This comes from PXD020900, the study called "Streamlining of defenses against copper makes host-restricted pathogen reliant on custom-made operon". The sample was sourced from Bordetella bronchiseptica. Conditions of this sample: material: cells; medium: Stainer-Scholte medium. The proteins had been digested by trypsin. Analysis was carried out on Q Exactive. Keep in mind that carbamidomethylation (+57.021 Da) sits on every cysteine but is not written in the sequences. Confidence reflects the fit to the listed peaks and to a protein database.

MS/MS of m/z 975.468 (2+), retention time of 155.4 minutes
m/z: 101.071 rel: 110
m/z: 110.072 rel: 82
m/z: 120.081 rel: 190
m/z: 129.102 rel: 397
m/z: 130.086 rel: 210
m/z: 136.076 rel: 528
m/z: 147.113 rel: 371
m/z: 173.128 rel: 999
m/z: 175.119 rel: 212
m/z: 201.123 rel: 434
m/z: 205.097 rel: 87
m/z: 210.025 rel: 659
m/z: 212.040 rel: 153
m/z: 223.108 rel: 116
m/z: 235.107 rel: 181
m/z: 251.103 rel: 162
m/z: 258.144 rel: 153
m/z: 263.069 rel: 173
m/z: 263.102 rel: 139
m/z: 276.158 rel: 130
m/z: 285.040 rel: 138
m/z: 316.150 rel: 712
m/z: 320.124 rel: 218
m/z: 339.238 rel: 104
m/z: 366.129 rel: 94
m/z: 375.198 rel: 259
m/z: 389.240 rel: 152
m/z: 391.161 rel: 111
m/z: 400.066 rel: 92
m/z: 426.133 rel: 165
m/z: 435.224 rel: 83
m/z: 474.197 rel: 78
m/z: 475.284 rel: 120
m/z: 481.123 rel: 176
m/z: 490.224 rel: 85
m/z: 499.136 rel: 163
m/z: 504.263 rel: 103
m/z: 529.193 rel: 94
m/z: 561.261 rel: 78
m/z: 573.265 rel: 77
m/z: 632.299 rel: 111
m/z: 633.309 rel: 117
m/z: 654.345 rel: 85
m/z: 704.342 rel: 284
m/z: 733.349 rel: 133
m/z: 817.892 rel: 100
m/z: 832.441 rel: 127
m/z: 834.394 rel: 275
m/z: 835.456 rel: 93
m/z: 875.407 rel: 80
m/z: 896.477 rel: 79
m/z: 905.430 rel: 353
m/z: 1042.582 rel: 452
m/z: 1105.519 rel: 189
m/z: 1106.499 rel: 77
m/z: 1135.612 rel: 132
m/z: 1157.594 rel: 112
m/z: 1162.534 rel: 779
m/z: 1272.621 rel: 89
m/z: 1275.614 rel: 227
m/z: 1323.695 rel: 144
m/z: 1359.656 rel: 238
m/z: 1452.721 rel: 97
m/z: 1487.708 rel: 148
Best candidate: TVDFGASDDPLKAEDLEK
Certainty: 99%
Theoretical neutral mass: 1948.9266 Da
Explained intensity: 50%
Cleavages seen: 14 of 17
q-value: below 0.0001
Taxon: Bordetella bronchiseptica
Assigned peaks: Imm-F at 120.081; y1-H2O at 129.102; y1-NH3 at 130.086; y1 at 147.113; a2 at 173.128; b2 at 201.123; internal FG at 205.097; internal DF-CO at 235.107; y2-H2O at 258.144; internal DF at 263.102; y2 at 276.158; b3 at 316.150; internal DFG at 320.124; internal PLK at 339.238; y3 at 389.240; internal DFGA at 391.161; y4 at 504.263; b6-H2O at 573.265; y5 at 633.309; internal PLKAED at 654.345; y6 at 704.342; y15++ at 817.892; y7 at 832.441; y16++ at 875.407; y9 at 1042.582; y10 at 1157.594; y11 at 1272.621; y12 at 1359.656; y14 at 1487.708
Looks chimeric with: YSYDM(+15.99)LGEAATTAADAER, 2+, precursor 975.93. Ions: y1 at 175.119; b2 at 251.103; y3 at 375.198; y4 at 490.224; b4 at 529.193; y5 at 561.261; y6 at 632.299; y7 at 733.349; y8 at 834.394; y9 at 905.430; y12 at 1162.534; y13 at 1275.614